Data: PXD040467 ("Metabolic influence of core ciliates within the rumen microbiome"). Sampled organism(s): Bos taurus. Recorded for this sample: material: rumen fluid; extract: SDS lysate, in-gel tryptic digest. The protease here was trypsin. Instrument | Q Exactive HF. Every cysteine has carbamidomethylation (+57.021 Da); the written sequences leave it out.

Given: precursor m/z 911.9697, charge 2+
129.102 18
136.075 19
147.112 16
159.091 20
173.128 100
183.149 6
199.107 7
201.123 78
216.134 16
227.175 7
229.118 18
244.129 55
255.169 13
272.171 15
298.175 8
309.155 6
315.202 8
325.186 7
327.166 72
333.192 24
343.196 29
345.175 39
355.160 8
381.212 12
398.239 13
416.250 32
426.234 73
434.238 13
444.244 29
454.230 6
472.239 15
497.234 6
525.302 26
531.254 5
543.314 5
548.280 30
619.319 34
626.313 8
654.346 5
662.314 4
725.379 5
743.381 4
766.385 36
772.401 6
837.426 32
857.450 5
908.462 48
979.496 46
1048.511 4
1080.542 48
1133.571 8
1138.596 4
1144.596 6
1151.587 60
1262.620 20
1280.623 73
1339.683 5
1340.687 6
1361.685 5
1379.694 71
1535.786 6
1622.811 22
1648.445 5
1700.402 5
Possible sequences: {"TVSGVVEATAAAFANTWK": 0.99}
PTMs: none
Theoretical neutral mass: 1821.9261 Da
From protein: Mucin-5B (MUC5B, F2FB42)
Location: 398-415
Neutral mass: 1821.925 Da
Order not fixed by the main ion series: T1-V2
Marked peaks:
129.102 18 y1-H2O
136.075 19 ?
147.112 16 y1
159.091 20 W immonium
173.128 100 a2
183.149 6 ?
199.107 7 ?
201.123 78 b2
216.134 16 ?
227.175 7 ?
229.118 18 int VE
244.129 55 int VSG
255.169 13 ?
272.171 15 ?
298.175 8 ?
309.155 6 ?
315.202 8 ?
325.186 7 ?
327.166 72 b4-H2O
333.192 24 y2
343.196 29 int VSGV
345.175 39 b4
355.160 8 ?
381.212 12 ?
398.239 13 ?
416.250 32 a5
426.234 73 b5-H2O
434.238 13 y3
444.244 29 b5
454.230 6 ?
472.239 15 ?
497.234 6 ?
525.302 26 b6-H2O
531.254 5 y4-NH3
543.314 5 b6
548.280 30 y4
619.319 34 y5
626.313 8 ?
654.346 5 b7-H2O
662.314 4 ?
725.379 5 b8-H2O
743.381 4 ?
766.385 36 y6
772.401 6 ?
837.426 32 y7
857.450 5 ?
908.462 48 y8
979.496 46 y9
1048.511 4 ?
1080.542 48 y10
1133.571 8 y11-H2O
1138.596 4 ?
1144.596 6 ?
1151.587 60 y11
1262.620 20 y12-H2O
1280.623 73 y12
1339.683 5 ?
1340.687 6 ?
1361.685 5 y13-H2O
1379.694 71 y13
1535.786 6 y15
1622.811 22 y16
1648.445 5 ?
1700.402 5 ?